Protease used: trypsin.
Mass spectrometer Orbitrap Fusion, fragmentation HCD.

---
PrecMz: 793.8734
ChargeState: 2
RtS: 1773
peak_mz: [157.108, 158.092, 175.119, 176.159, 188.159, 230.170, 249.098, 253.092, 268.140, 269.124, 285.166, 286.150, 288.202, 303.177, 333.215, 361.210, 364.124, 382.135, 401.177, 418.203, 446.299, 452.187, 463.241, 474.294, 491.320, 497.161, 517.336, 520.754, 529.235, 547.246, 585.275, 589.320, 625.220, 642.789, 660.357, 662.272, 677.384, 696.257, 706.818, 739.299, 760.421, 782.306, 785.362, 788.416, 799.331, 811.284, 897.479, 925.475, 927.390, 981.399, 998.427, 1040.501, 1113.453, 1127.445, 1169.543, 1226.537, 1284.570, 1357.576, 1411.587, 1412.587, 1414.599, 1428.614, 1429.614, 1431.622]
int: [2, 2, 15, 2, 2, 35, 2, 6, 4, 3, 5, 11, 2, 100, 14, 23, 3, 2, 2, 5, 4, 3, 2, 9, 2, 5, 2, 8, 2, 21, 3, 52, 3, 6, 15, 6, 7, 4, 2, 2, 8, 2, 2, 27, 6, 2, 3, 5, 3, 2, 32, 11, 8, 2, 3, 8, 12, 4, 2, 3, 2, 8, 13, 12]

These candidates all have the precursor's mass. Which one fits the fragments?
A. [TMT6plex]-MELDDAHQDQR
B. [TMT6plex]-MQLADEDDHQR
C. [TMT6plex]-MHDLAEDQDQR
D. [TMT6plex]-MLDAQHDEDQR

D - [TMT6plex]-MLDAQHDEDQR.

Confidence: 0.99
Marked peaks: 303.18 = y_2, 589.32 = b_3, 230.17 = whole tag, 998.43 = y_8, 788.42 = b_5, 361.21 = b_1, 547.25 = y_4, 660.36 = b_4, 175.12 = y_1, 333.22 = a_1, 1284.57 = b_9, 286.15 = y_2-NH3, 1040.50 = b_7, 474.29 = b_2, 760.42 = a_5, 1226.54 = y_10, 1113.45 = y_9, 520.75 = b_7^2+, 799.33 = y_6, 642.79 = b_9^2+, 662.27 = y_5, 253.09 = int. HD, 497.16 = int. HDED, 418.20 = y_3, 285.17 = y_2-H2O, 925.48 = b_6, 446.30 = a_2, 897.48 = a_6, 1169.54 = b_8, 452.19 = int. DAQH, 585.28 = b_8^2+, 364.12 = int. HDE-H2O, 927.39 = y_7, 785.36 = precursor-NH3^2+, 382.14 = int. HDE, 463.24 = b_6^2+, 158.09 = y_1-NH3, 981.40 = y_8-NH3, 529.24 = y_4-H2O, 157.11 = y_1-H2O, 706.82 = b_10^2+, 782.31 = y_6-NH3, 401.18 = y_3-NH3